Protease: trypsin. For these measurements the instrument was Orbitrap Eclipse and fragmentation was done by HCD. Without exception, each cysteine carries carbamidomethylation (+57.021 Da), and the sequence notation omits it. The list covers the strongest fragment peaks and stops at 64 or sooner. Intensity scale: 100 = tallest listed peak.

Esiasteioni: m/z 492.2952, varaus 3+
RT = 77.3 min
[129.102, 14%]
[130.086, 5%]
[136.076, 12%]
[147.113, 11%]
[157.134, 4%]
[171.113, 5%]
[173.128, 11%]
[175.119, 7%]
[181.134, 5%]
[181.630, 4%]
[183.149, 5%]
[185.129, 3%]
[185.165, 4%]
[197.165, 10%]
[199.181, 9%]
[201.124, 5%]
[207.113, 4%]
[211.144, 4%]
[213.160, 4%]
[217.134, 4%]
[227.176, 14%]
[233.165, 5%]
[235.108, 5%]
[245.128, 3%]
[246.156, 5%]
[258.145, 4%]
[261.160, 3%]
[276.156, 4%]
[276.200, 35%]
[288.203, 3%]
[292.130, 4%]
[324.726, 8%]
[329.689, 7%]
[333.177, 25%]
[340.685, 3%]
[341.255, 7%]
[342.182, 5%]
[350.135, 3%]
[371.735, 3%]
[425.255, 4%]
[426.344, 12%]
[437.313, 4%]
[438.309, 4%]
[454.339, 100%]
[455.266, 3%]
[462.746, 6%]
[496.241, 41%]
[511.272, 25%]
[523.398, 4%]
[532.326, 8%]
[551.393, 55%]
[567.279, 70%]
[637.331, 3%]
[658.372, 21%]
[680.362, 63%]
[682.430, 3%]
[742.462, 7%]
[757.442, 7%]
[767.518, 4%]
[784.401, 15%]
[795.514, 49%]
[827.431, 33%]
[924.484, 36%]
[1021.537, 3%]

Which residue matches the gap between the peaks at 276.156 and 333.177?
That is a gap of 57.021, so it matches glycine (G) (residue mass 57.021).

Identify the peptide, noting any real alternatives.
#1 KIVIPPFLAYGEK: 0.99

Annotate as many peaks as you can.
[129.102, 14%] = y1-H2O
[130.086, 5%] = y1-NH3
[136.076, 12%] = imm Y
[147.113, 11%] = y1
[157.134, 4%] = internal LA-CO
[171.113, 5%] = unknown
[173.128, 11%] = unknown
[175.119, 7%] = unknown
[181.134, 5%] = unknown
[181.630, 4%] = unknown
[183.149, 5%] = internal IP-CO
[185.129, 3%] = internal LA
[185.165, 4%] = internal IV-CO
[197.165, 10%] = unknown
[199.181, 9%] = unknown
[201.124, 5%] = unknown
[207.113, 4%] = internal AY-CO
[211.144, 4%] = internal IP
[213.160, 4%] = internal IV
[217.134, 4%] = internal PF-CO
[227.176, 14%] = unknown
[233.165, 5%] = internal FL-CO
[235.108, 5%] = internal AY
[245.128, 3%] = internal PF
[246.156, 5%] = unknown
[258.145, 4%] = y2-H2O
[261.160, 3%] = internal FL
[276.156, 4%] = y2
[276.200, 35%] = b5^2
[288.203, 3%] = unknown
[292.130, 4%] = internal AYG
[324.726, 8%] = b6^2
[329.689, 7%] = unknown
[333.177, 25%] = y3
[340.685, 3%] = y6^2
[341.255, 7%] = b3
[342.182, 5%] = internal PPF
[350.135, 3%] = internal YGE
[371.735, 3%] = unknown
[425.255, 4%] = unknown
[426.344, 12%] = a4
[437.313, 4%] = b4-NH3
[438.309, 4%] = unknown
[454.339, 100%] = b4
[455.266, 3%] = internal IPPF
[462.746, 6%] = y8^2
[496.241, 41%] = y4
[511.272, 25%] = y9^2
[523.398, 4%] = a5
[532.326, 8%] = unknown
[551.393, 55%] = b5
[567.279, 70%] = y5
[637.331, 3%] = unknown
[658.372, 21%] = unknown
[680.362, 63%] = y6
[682.430, 3%] = unknown
[742.462, 7%] = unknown
[757.442, 7%] = unknown
[767.518, 4%] = a7
[784.401, 15%] = unknown
[795.514, 49%] = b7
[827.431, 33%] = y7
[924.484, 36%] = y8
[1021.537, 3%] = y9

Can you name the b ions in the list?
b3, b4, b5, b6 and b7.

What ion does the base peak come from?
m/z 454.339 is labelled b4, which refers to the first 4 residues (KIVI), charge 1+.

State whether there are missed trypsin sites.
n = 1; after K1.

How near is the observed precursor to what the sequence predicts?
Referenced to the computed m/z of 492.2938, the error is +2.9 ppm.